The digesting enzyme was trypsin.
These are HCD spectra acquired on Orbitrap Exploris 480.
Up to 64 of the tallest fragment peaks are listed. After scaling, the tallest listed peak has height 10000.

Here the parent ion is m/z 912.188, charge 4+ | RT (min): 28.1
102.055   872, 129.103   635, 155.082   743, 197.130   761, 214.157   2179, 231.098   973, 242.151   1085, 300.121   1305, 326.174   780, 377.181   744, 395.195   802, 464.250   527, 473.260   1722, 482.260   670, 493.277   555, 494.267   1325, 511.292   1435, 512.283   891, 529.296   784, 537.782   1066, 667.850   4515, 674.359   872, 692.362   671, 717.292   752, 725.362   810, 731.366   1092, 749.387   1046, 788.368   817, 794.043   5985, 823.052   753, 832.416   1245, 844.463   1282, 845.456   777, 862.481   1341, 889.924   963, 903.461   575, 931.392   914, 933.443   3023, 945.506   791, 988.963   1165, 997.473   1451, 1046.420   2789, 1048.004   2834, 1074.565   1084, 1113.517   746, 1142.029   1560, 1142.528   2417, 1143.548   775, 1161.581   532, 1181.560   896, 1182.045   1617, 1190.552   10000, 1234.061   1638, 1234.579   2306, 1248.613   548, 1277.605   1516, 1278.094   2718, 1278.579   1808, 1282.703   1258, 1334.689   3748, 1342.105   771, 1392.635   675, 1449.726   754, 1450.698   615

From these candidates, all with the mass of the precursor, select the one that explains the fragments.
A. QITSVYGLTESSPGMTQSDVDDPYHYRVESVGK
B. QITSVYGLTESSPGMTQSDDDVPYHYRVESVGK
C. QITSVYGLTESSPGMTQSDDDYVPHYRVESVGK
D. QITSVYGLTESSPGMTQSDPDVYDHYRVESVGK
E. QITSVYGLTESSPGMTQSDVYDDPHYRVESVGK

Answer A: QITSVYGLTESSPGMTQSDVDDPYHYRVESVGK.

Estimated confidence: 0.99
Fragment annotation: 102.06 -> imm. E | 129.10 -> y1-H2O | 155.08 -> int(PG) | 214.16 -> a2 | 231.10 -> int(TE) | 242.15 -> b2 | 326.17 -> b3-NH3 | 511.29 -> b5-H2O | 512.28 -> b5-NH3 | 529.30 -> b5 | 537.78 -> y9(2+) | 667.85 -> y11(2+) | 674.36 -> b6-H2O | 692.36 -> b6 | 725.36 -> y12(2+) | 731.37 -> b7-H2O | 749.39 -> b7 | 794.04 -> y21(3+) | 823.05 -> y22(3+) | 832.42 -> y14(2+) | 844.46 -> b8-H2O | 845.46 -> b8-NH3 | 862.48 -> b8 | 889.92 -> y15(2+) | 933.44 -> y16(2+) | 945.51 -> b9-H2O | 988.96 -> y17-NH3(2+) | 997.47 -> y17(2+) | 1048.00 -> y18(2+) | 1074.57 -> y9 | 1113.52 -> y19(2+) | 1142.03 -> y20(2+) | 1142.53 -> y20(2+) 13C | 1161.58 -> b11-H2O | 1181.56 -> y21-H2O(2+) | 1182.05 -> y21-NH3(2+) | 1190.55 -> y21(2+) | 1234.06 -> y22(2+) | 1248.61 -> b12-H2O | 1277.61 -> y23(2+) | 1334.69 -> y11 | 1342.11 -> y24(2+) | 1392.64 -> y25(2+) | 1449.73 -> y12